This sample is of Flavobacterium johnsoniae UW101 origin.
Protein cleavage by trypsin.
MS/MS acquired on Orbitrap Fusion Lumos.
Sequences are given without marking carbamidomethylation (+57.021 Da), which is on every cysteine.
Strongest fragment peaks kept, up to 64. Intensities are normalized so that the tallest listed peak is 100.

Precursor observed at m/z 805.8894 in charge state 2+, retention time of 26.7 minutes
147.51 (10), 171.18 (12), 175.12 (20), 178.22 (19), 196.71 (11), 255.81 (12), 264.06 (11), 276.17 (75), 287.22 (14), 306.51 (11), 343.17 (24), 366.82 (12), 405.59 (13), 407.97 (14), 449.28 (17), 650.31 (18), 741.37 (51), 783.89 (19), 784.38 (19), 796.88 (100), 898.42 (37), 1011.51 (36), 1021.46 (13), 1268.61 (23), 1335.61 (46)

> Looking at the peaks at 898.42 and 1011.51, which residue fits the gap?
Peak-to-peak difference 113.09; matches leucine or isoleucine (L/I), residue mass 113.08.

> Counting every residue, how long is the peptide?
The peptide has 14 residues.

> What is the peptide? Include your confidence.
EGRQELTFGTSETR (confidence 99%)

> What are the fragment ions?
y1 +R 175.12
y2 +T 276.17
y6 650.31
y8 +TF 898.42
y9 +L 1011.51
y11 +QE 1268.61
y13²⁺ +GR 741.37
b3 +EGR 343.17
b12 1335.61
p-H2O²⁺ 796.88